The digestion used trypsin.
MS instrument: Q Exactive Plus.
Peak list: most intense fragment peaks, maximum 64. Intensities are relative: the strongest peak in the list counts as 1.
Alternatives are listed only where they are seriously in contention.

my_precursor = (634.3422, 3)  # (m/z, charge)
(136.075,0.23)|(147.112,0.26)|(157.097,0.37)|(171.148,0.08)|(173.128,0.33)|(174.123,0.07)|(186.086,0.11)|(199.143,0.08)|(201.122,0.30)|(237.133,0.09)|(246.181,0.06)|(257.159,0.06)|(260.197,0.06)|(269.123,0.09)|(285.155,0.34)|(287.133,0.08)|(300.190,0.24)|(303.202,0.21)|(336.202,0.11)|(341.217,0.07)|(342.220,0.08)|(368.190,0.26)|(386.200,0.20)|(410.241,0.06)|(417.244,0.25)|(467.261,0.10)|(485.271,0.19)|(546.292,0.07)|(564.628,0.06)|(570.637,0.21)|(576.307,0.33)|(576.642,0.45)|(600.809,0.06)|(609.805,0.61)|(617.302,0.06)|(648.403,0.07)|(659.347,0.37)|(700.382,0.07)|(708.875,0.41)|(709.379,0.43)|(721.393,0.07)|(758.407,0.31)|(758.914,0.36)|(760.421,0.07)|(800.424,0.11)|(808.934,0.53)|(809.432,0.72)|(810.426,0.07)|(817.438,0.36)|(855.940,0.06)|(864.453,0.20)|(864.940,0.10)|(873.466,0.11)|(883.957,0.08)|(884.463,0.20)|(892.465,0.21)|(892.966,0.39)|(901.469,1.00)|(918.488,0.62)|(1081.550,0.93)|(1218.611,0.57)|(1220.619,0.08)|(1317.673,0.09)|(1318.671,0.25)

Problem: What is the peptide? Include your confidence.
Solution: VGQTVVVHYTGTLENGVK
Posterior probability: 0.99

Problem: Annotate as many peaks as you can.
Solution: immonium Y at 136.075, y1 at 147.112, b2 at 157.097, int VV-CO at 171.148, int TV-CO at 173.128, int GQ at 186.086, int VV at 199.143, int TV at 201.122, int VH at 237.133, y2 at 246.181, a3 at 257.159, int GQT-H2O at 269.123, b3 at 285.155, int GQT at 287.133, int TVV at 300.190, y3 at 303.202, int VVH at 336.202, b4-H2O at 368.190, b4 at 386.200, y4 at 417.244, b5-H2O at 467.261, b5 at 485.271, y5 at 546.292, y11-H2O^2 at 600.809, y11^2 at 609.805, y12^2 at 659.347, y13^2 at 708.875, y13^2 isotope at 709.379, y14^2 at 758.407, y14^2 isotope at 758.914, y7 at 760.421, y15^2 at 808.934, y15^2 isotope at 809.432, y8 at 817.438, y16-NH3^2 at 864.453, y17-H2O^2 at 892.465, y17-NH3^2 at 892.966, y17^2 at 901.469, y9 at 918.488, y10 at 1081.550, y11 at 1218.611, y12 at 1317.673

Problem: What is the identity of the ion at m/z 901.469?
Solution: m/z 901.469, ion y17^2, the last 17 residues (GQTVVVHYTGTLENGVK), charge 2+.

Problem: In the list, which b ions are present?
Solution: b2, b3, b4 and b5.